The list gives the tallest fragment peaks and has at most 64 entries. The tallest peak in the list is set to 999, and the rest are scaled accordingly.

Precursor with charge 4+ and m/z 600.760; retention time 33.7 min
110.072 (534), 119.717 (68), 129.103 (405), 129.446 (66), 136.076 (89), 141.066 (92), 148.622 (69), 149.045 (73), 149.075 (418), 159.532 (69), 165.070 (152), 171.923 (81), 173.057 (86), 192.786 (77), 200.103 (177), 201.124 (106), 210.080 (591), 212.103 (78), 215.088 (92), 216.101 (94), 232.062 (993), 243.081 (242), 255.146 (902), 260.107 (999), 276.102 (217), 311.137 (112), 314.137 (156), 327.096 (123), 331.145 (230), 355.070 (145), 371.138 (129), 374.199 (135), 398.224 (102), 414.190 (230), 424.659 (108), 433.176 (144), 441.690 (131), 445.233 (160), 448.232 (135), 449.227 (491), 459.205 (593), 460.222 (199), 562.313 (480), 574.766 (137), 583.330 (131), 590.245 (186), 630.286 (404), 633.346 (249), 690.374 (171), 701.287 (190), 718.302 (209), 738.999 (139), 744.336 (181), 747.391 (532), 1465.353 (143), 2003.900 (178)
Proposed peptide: MQAQMQM(+15.99)QMQGGDGDGGALGHHV (confidence 50%); MQAQMQMQM(+15.99)QGGDGDGGALGHHV (confidence 40%)
Localization is not certain.
Protein match: Septin-2 (SEPTIN2, Q15019); Residues: 339-361; Protein's organism: Homo sapiens
Peak annotations (first sequence): 110.072 is imm. H | 173.057 is int. GD | 200.103 is int. QA | 243.081 is b2-NH3 | 255.146 is y2 | 260.107 is b2 | 276.102 is int. QM(+15.99) | 331.145 is b3 | 374.199 is y8++ | 445.233 is int. LGHH | 449.227 is y4 | 459.205 is b4 | 460.222 is y10++ | 562.313 is y5 | 574.766 is y13++ | 590.245 is b5 | 633.346 is y6 | 690.374 is y7 | 718.302 is b6 | 747.391 is y8

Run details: Sample: Homo sapiens. Ions fragmented via HCD.